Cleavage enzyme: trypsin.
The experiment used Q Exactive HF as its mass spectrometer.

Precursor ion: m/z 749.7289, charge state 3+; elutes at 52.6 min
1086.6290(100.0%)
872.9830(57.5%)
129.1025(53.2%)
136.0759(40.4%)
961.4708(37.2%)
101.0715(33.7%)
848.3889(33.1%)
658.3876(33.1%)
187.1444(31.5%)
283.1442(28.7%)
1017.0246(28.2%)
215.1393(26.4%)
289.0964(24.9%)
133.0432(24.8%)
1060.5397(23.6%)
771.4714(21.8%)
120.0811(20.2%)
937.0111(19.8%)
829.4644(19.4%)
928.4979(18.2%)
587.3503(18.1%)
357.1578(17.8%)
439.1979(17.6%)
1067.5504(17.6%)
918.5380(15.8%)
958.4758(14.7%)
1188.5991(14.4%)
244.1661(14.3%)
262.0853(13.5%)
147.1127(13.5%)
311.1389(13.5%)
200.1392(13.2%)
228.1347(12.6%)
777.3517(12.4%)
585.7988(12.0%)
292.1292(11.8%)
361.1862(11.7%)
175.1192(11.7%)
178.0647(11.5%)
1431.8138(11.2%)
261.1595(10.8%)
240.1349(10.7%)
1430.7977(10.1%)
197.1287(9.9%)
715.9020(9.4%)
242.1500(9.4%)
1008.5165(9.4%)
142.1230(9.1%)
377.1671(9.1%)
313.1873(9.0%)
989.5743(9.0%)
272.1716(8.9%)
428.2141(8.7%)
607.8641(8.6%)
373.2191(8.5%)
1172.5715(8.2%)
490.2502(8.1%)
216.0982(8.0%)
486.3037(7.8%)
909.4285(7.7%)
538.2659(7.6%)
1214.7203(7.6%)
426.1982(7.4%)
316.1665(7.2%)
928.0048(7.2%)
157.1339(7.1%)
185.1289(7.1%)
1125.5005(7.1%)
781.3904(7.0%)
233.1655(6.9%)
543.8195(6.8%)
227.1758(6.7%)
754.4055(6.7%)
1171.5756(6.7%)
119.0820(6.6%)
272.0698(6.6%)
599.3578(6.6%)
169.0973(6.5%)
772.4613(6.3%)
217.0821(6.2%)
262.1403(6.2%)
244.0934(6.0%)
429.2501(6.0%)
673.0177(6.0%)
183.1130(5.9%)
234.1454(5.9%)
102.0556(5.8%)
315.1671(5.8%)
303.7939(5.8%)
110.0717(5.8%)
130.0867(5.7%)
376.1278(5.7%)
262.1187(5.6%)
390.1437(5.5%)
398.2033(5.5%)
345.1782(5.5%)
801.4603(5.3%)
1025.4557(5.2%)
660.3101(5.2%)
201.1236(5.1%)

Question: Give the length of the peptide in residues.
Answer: 21 amino acid residues.

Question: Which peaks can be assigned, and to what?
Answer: 175.1192 y(1) | 272.1716 y(2) | 373.2191 y(3) | 486.3037 y(4) | 587.3503 y(5) | 658.3876 y(6) | 771.4714 y(7) | 918.5380 y(8) | 989.5743 y(9) | 1086.6290 y(10) | 543.8195 y(10)(2+) | 1214.7203 y(11) | 607.8641 y(11)(2+) | 1430.7977 y(13) | 715.9020 y(13)(2+) | 829.4644 y(16)(2+) | 872.9830 y(17)(2+) | 937.0111 y(18)(2+) | 1017.0246 y(19)(2+) | 1067.5504 y(20)(2+) | 215.1393 b(2) | 599.3578 y(11)-NH3(2+) | 928.0048 y(18)-H2O(2+) | 928.4979 y(18)-NH3(2+) | 1008.5165 y(19)-NH3(2+) | 197.1287 b(2)-H2O | 357.1578 b(3)-H2O | 187.1444 a(2) | 157.1339 int(LA-CO) | 169.0973 int(PA) | 183.1130 int(IS-H2O) | 185.1289 int(LA) | 201.1236 int(IS) | 216.0982 int(QS) | 217.0821 int(SE) | 228.1347 int(GGI) | 233.1655 int(FL-CO) | 261.1595 int(FL) | 262.0853 int(TC(cam)) | 289.0964 int(C(cam)Q) | 315.1671 int(SGGI) | 316.1665 int(PAF) | 345.1782 int(SEK) | 376.1278 int(C(cam)QS) | 390.1437 int(TC(cam)Q) | 429.2501 int(PAFL) | 101.0715 immonium Q | 102.0556 immonium E | 120.0811 immonium F | 133.0432 immonium C(cam)

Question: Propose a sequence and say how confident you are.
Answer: ITC(cam)QSGGISEKPAFLATLTPR
Confidence in the match: almost certain
Other candidates: n/a

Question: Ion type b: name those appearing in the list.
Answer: b2.

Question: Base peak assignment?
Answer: The signal at m/z 1086.6290 is annotated y(10): the last 10 residues (PAFLATLTPR), charge 1+.

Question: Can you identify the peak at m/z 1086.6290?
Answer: m/z 1086.6290, ion y(10), the last 10 residues (PAFLATLTPR), charge 1+.

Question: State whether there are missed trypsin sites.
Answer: Missed sites: 0.